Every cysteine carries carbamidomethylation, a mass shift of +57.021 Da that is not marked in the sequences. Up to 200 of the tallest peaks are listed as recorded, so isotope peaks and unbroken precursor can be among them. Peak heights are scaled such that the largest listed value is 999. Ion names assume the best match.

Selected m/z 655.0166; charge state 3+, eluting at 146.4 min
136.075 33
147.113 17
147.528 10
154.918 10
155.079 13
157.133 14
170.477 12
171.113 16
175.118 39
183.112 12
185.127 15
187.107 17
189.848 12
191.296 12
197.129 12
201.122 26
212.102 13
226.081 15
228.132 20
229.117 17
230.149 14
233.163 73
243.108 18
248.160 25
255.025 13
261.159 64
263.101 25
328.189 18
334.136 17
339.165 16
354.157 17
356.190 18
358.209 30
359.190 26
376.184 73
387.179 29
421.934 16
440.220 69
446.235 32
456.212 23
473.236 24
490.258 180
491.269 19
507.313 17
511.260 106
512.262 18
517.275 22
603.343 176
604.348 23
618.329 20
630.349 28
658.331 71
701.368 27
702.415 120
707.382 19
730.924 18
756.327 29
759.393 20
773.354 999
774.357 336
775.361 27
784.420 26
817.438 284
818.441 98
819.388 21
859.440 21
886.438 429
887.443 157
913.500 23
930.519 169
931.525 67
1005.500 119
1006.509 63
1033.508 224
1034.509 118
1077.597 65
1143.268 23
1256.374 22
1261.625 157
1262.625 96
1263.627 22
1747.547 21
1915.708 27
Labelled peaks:
147.113 → y1
155.079 → internal GP
201.122 → internal DI-CO
212.102 → b4-NH3²⁺
228.132 → internal LN
229.117 → internal DI
230.149 → y2-H2O
233.163 → internal IF-CO
243.108 → internal NQ
248.160 → y2
261.159 → internal IF
263.101 → internal FD
334.136 → internal AFD
356.190 → internal LNQ
358.209 → y3-H2O
359.190 → y3-NH3
376.184 → internal FDI
387.179 → b7²⁺
440.220 → b4
473.236 → y4-NH3
490.258 → y4
511.260 → b5
512.262 → b5 iso1
603.343 → y5
604.348 → y5 iso1
658.331 → b6
702.415 → y6
756.327 → b7-NH3
773.354 → b7
774.357 → b7 iso1
775.361 → b7 iso2
817.438 → y7
818.441 → y7 iso1
886.438 → b8
887.443 → b8 iso1
913.500 → y8-NH3
930.519 → y8
931.525 → y8 iso1
1033.508 → b9
1034.509 → b9 iso1
1077.597 → y9
1261.625 → b11
1262.625 → b11 iso1
1263.627 → b11 iso2
Best match: RGPEAFDIFLDVLNQTK
Confidence: almost certain
Mods: none; Theoretical neutral mass: 1962.0211 Da; Bonds covered: 12 of 16; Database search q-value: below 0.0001; Observed mass: 1962.028 Da; Order not shown by the fragments: R1-E4, N14-Q15

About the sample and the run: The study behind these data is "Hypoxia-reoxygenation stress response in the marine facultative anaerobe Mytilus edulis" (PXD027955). organism=Mytilus edulis. The sample: material: digestive gland mitochondria; extract: phosphoprotein enrichment; treatment: normoxic control. Protease for the digest: trypsin. Data were collected on Q Exactive.